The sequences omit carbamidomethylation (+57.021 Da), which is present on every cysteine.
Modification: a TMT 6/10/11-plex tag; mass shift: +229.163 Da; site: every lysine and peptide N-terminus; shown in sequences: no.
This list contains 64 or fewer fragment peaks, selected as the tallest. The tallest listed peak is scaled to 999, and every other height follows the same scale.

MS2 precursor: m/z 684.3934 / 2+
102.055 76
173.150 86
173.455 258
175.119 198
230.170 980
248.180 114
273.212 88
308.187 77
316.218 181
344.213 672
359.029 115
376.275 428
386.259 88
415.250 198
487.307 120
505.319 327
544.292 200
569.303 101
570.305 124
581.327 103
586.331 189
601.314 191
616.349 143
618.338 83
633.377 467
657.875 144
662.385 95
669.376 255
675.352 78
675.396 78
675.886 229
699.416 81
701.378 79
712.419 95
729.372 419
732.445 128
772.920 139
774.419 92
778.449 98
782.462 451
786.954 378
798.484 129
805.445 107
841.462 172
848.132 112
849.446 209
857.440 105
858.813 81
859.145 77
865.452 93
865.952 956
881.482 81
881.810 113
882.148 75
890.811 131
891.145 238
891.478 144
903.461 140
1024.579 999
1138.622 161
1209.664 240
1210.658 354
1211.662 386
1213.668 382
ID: NPEVIPTAAAR (99%)
PTMs: only the fixed ones
Chemical formula: C57[13C]4H103N16[15N]O18
Bonds covered: 5 of 10
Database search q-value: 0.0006
From protein: Sperm annulus positionning complex subunit Chibby3 (CBY3, A6NI87)
Location: 205-215
Annotation:
- imm E, 102.055
- y1, 175.119
- whole tag, 230.170
- a1, 316.218
- b1, 344.213
- y6-NH3, 569.303
- b3, 570.305
- y6, 586.331
- b4, 669.376
- precursor-H2O(2+), 675.396
- precursor-NH3(2+), 675.886
- y7, 699.416
- b5, 782.462
- y8, 798.484
- y10, 1024.579

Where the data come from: Taxonomy: Homo sapiens. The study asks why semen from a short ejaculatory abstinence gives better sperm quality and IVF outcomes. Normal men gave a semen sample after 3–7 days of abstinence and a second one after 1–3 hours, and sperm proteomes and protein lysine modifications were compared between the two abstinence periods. Sample conditions: material: sperm from semen; clinical group: normal. The protease here was trypsin. Recorded with HCD fragmentation (instrument: Orbitrap Fusion).